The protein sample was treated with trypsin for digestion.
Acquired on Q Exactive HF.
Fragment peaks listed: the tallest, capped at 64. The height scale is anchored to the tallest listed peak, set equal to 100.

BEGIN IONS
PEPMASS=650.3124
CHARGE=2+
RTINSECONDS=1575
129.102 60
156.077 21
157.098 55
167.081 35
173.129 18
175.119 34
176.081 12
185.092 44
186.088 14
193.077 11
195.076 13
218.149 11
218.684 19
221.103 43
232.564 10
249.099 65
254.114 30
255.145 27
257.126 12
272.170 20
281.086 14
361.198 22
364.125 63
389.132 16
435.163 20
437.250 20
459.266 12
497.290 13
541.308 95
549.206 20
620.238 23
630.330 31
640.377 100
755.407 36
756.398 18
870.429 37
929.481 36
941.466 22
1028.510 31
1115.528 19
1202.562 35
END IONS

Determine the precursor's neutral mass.
First m/z − 1.00728, then × 2: 1298.610 Da.

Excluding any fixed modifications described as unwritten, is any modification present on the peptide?
Negative.

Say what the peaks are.
y1 175.119
y2 272.170
y5 541.308
y6 640.377
y7 755.407
y8 870.429
y9 941.466
y11 1115.528
y12 1202.562
b2 185.092
y2-17 255.145
b2-18 167.081
b3-18 254.114
a2 157.098
SADD internal 389.132

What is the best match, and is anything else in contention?
PSSSADDVPATPR (confidence 0.99)

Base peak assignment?
m/z 640.377 corresponds to y6, i.e. the last 6 residues (VPATPR), charge 1+.

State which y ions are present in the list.
y1, y2, y5, y6, y7, y8, y9, y11 and y12.

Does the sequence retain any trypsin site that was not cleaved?
No missed sites.